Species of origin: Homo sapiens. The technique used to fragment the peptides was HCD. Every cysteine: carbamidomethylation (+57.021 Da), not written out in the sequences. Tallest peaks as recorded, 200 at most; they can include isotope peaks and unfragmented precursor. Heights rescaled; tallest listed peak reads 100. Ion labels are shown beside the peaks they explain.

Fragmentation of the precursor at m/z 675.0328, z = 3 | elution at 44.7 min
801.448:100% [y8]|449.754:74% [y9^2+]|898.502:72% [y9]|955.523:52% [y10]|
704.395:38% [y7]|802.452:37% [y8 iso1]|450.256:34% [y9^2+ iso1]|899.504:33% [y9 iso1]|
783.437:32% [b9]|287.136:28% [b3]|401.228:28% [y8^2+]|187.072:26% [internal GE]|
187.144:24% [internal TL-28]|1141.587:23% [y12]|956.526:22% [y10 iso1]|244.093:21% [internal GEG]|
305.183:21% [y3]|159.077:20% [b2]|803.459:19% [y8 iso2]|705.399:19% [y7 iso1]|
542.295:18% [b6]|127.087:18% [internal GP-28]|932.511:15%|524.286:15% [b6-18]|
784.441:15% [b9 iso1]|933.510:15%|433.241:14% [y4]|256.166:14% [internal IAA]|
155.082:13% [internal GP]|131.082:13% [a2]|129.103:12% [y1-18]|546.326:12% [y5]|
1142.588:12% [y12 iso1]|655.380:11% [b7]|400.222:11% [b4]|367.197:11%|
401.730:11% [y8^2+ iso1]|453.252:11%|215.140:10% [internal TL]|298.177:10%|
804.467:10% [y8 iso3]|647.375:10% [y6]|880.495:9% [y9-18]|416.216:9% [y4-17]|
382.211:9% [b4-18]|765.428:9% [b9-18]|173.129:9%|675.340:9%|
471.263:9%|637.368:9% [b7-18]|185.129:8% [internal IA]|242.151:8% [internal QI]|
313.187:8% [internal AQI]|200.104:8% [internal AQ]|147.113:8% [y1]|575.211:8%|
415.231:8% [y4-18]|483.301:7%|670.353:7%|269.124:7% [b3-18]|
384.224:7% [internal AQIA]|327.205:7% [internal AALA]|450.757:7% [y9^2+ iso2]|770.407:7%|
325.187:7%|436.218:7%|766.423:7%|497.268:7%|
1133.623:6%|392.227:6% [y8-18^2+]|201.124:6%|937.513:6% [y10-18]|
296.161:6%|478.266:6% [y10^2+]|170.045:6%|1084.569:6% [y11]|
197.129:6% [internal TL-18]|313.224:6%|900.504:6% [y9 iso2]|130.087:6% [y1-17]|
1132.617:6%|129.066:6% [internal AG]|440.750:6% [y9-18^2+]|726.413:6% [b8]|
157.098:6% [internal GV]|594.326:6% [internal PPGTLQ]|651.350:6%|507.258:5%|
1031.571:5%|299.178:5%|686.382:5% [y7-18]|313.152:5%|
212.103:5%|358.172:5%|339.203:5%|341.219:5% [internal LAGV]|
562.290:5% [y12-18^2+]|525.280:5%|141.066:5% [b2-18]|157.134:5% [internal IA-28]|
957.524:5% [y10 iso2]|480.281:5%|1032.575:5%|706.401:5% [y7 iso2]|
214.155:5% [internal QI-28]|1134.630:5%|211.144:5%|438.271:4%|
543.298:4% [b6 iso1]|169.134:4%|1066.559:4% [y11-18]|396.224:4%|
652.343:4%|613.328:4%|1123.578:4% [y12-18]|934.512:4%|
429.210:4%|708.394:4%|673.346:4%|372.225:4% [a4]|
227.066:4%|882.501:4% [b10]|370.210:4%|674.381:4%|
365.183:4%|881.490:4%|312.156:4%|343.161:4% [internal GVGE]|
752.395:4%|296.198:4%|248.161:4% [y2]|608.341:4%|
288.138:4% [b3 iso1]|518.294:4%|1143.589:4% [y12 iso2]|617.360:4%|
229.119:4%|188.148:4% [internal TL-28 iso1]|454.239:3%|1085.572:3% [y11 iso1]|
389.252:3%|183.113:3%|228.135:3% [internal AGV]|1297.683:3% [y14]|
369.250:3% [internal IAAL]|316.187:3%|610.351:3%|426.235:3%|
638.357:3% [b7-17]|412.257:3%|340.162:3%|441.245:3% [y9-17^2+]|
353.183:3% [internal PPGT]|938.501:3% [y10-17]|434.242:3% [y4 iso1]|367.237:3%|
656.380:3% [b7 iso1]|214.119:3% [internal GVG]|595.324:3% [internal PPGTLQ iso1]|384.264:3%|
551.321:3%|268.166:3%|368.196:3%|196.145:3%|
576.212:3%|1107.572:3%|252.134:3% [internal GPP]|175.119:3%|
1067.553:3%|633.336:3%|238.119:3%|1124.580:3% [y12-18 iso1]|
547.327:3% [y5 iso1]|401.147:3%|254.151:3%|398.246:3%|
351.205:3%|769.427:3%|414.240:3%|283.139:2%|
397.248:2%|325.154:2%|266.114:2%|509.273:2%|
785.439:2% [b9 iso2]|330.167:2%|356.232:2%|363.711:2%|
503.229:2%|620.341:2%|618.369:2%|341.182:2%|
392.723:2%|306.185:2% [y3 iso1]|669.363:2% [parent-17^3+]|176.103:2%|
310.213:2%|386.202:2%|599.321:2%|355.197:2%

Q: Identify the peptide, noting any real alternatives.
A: SAQIAALAGVGEGPPGTLQGTK - 99%

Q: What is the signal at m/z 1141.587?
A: The annotation at m/z 1141.587 is y12, which stands for the last 12 residues (GEGPPGTLQGTK), charge 1+.

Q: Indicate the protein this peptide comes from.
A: FAD-dependent oxidoreductase domain-containing protein 1 (FOXRED1, Q96CU9), residues 295 to 316.

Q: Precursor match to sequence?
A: Against the calculated m/z of 675.0321, the error is +1.0 ppm.